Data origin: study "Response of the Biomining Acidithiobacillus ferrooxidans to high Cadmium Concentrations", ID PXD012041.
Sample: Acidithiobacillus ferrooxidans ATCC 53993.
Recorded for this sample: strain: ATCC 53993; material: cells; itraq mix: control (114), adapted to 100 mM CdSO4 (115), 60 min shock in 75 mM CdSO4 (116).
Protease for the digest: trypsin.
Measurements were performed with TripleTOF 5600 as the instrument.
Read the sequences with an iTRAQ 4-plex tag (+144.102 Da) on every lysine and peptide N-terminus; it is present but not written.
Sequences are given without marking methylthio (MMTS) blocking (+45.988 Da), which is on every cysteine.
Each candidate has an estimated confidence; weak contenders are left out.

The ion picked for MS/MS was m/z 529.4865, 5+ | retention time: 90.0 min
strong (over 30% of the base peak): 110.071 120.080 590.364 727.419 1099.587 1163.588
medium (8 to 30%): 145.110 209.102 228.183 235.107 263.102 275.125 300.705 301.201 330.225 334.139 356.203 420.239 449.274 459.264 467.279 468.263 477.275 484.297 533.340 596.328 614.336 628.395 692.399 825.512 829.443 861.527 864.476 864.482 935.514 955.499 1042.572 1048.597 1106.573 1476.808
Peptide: AGM[Oxidation]KPTSEGVADFLAHHGKEL
Assignment confidence: high, 90%
Chemical formula: C108[13C]9H187N30[15N]3O34S
Intensity explained: 70%
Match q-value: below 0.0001
Observed mass: 2642.396 Da
Assignments:
110.071  Imm-H
120.080  Imm-F
145.110  whole tag
209.102  int. AH
235.107  int. DF-CO
263.102  int. DF
275.125  int. HH
330.225  int. GK
334.139  int. ADF
356.203  b3-CH4SO
420.239  int. M[Oxidation]K
459.264  int. GKE
468.263  y7++
533.340  y3
590.364  y4
596.328  int. HGKE
692.399  b4
727.419  y5
864.482  y6
935.514  y7
1042.572  b8-CH4SO
1048.597  y8
1106.573  b8
1163.588  b9